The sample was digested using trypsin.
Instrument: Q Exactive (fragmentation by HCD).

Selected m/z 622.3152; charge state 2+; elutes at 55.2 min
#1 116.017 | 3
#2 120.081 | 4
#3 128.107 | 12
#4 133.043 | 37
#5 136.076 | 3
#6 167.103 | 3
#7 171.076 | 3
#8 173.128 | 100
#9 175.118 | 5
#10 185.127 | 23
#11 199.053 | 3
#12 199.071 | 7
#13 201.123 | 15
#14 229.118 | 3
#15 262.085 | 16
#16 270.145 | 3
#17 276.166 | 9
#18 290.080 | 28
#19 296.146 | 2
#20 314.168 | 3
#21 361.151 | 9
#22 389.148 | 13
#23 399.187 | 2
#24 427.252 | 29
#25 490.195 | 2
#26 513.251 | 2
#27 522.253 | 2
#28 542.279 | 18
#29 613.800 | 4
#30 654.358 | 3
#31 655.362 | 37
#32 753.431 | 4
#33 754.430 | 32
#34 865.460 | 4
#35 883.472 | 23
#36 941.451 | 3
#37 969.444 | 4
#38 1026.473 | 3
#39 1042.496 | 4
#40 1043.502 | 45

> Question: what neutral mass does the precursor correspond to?
1242.616 Da [(m/z − 1.00728) × 2].

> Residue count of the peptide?
10 residues.

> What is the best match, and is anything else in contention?
* SIC(cam)EVLDLER(+10) (prob. 0.99)

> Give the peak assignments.
immonium C(cam) = 133.043 | a2 = 173.128 | y1 = 185.127 | b2 = 201.123 | internal EV = 229.118 | internal C(cam)E-CO = 262.085 | internal C(cam)E = 290.080 | y2 = 314.168 | b3 = 361.151 | internal C(cam)EV = 389.148 | y3 = 427.252 | b4 = 490.195 | y8-H2O²⁺ = 513.251 | y8²⁺ = 522.253 | y4 = 542.279 | precursor-NH3²⁺ = 613.800 | y5 = 655.362 | y6 = 754.430 | y7-H2O = 865.460 | y7 = 883.472 | y8-NH3 = 1026.473 | y8 = 1043.502

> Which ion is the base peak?
The ion observed at m/z 173.128 is a2. It represents the first 2 residues (SI), charge 1+, minus CO.